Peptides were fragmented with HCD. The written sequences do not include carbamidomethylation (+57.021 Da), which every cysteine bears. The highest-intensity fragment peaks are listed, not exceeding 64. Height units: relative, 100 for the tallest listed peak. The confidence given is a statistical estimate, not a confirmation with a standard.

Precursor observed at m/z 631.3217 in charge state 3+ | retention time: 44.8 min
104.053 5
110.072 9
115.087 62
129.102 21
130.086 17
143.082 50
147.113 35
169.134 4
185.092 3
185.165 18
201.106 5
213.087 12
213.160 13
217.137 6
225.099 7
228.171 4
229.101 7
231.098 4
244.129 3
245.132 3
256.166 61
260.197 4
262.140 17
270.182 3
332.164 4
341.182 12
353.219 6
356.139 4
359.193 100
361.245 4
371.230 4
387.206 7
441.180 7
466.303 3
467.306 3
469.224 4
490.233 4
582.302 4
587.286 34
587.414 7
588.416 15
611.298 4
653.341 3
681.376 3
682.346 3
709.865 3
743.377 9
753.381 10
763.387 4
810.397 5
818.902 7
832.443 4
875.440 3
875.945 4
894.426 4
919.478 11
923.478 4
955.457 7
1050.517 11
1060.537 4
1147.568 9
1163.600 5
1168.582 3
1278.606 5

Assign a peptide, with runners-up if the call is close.
  [+43.0058]-VLMSHLGRPDGVPMPDK, probability 0.99

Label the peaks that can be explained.
104.053 = imm(M), 110.072 = imm(H), 115.087 = a1, 129.102 = y1-H2O, 130.086 = y1-NH3, 143.082 = b1, 147.113 = y1, 185.092 = int(PD-CO), 201.106 = int(PM-CO), 213.087 = int(PD), 217.137 = int(LM-CO), 225.099 = int(SH), 228.171 = a2, 229.101 = int(PM), 244.129 = y2-H2O, 245.132 = int(LM), 256.166 = b2, 262.140 = y2, 332.164 = int(LMS), 341.182 = y3-H2O, 356.139 = int(MSH), 359.193 = y3, 387.206 = b3, 441.180 = int(PMPD), 469.224 = y9-H2O^2+, 490.233 = y4, 587.286 = y5, 611.298 = b5, 653.341 = b12^2+, 709.865 = y13^2+, 743.377 = y7, 753.381 = y14^2+, 763.387 = b7-H2O, 818.902 = y15^2+, 875.440 = y16^2+, 875.945 = y16^2+ iso1, 955.457 = y9, 1168.582 = y11

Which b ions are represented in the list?
b1, b2, b3, b5 and b12.

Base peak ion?
mz=359.193; ion=y3; description=the last 3 residues (PDK), charge 1+